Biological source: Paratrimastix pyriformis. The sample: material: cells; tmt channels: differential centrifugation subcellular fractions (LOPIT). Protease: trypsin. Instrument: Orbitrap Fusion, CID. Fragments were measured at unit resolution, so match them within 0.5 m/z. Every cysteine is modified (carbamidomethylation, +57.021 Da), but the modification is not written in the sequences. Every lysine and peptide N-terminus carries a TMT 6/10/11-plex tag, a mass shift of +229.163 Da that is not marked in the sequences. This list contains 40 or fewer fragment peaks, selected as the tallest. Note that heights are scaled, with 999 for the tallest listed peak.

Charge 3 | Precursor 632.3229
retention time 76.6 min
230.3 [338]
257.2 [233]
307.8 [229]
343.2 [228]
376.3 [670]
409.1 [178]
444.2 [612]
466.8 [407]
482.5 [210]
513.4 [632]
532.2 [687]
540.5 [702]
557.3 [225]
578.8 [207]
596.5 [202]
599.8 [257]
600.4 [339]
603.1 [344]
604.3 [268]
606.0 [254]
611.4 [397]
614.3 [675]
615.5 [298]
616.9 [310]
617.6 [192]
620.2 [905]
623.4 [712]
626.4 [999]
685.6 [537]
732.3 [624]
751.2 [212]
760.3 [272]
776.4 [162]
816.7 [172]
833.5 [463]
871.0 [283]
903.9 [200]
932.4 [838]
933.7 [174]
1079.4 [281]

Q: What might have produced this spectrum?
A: EECGAGVFMATHK
Certainty: 0.99

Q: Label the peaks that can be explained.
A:
y_2++: 257.2
y_3++: 307.8
y_4++: 343.2
y_1: 376.3
b_7++: 466.8
y_6++: 482.5
y_2: 513.4
y_7++: 532.2
b_8++: 540.5
b_9++: 606.0
y_3: 614.3
y_3 isotope: 615.5
a_3: 620.2
precursor-H2O+++: 626.4
y_4: 685.6
b_5: 776.4
y_5: 816.7
b_6: 833.5
b_7: 932.4
b_8: 1079.4

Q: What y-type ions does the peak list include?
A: y1, y2, y3, y4, y5, y6 and y7.

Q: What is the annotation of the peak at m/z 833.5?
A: m/z 833.5 = b_6; the first 6 residues (EECGAG), charge 1+.

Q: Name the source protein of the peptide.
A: 40S ribosomal protein S27a (PAPYR_4558, A0ABQ8UM12), residues 68 to 80.

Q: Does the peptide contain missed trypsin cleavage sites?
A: None.